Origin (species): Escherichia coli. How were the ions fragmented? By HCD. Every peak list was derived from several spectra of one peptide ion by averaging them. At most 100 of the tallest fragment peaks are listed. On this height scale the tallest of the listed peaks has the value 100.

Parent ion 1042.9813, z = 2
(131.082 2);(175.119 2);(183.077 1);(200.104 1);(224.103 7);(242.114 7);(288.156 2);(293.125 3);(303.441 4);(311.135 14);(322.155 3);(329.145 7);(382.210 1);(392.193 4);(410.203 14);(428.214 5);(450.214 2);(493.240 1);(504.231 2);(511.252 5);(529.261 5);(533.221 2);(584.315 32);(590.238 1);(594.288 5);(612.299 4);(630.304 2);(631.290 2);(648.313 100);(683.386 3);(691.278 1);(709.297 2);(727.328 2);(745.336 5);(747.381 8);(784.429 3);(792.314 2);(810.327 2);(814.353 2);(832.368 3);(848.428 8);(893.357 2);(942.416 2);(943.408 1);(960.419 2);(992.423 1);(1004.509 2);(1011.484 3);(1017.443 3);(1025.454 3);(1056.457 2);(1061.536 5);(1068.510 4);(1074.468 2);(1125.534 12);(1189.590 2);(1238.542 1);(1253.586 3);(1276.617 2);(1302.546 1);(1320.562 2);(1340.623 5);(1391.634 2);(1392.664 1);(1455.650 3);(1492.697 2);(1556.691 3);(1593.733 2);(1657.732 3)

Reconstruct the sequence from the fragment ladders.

A precursor at m/z 1042.9813 with charge 2+ means a neutral mass of 2083.948 Da.

Take water plus a proton (19.018) as the start and read the y series from the C-terminus:
y1 175.119: +156.101 = R
y2 322.155: +147.036 = M(+15.99)
y3 450.214: +128.059 = Q
y5 648.313: +198.099 = tentatively P + T, order unknown
y6 747.381: +99.068 = V
y7 848.428: +101.047 = T
y8 1011.484: +163.056 = Y
y9 1068.510: +57.026 = G
y10 1125.534: +57.024 = G
y11 1253.586: +128.052 = Q
y12 1340.623: +87.037 = S
y13 1455.650: +115.027 = D
y14 1556.691: +101.041 = T
y15 1657.732: +101.041 = T
The last y ion falls 427.22 short of MH+, which corresponds to unidentified residues

b ladder from the N-terminus, baseline proton = 1.007:
b? 242.114: +241.107 = unidentified residues
b? 329.145: +87.031 = S
b? 428.214: +99.069 = V
b? 529.261: +101.047 = T
b? 630.304: +101.043 = T
b? 745.336: +115.032 = D
b? 832.368: +87.032 = S
b? 960.419: +128.051 = Q
b? 1017.443: +57.024 = G
b? 1074.468: +57.025 = G

Together the steps give <gap 241.107>SVTTDSQGGYTV<gap 198.099>QM(ox)R, with each open stretch written as its mass.

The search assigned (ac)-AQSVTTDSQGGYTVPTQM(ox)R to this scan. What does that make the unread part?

241.107 Da is (ac)-AQ, whose residues add up to 241.106.
198.099 Da is PT, whose residues add up to 198.100.
Its calculated mass is 2083.948 Da, and the precursor gives 2083.948.

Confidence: 99%
Annotated peaks: y5 (648.31); y5-CH4SO (584.32); b3-H2O (311.14); b4-H2O (410.20); y10 (1125.53); y7 (848.43); y6 (747.38); b2 (242.11); b2-H2O (224.10); b3 (329.15); b5 (529.26); y10-CH4SO (1061.54); b7 (745.34); b5-H2O (511.25); y12 (1340.62); b4 (428.21); y9 (1068.51); b6-H2O (612.30); y7-CH4SO (784.43); b10 (1017.44); y13 (1455.65); b8 (832.37); y11 (1253.59); y15 (1657.73); y8 (1011.48); y2 (322.16); y14 (1556.69); y6-CH4SO (683.39); y12-CH4SO (1276.62); y3 (450.21); b13-H2O (1320.56); b11-H2O (1056.46); y1 (175.12); b9-H2O (942.42); y5-NH3 (631.29); b6 (630.30); b11 (1074.47); y11-CH4SO (1189.59); b8-H2O (814.35); b7-H2O (727.33); y15-CH4SO (1593.73); y9-CH4SO (1004.51); internal SVT (288.16); b9 (960.42); y14-CH4SO (1492.70); b9-NH3 (943.41)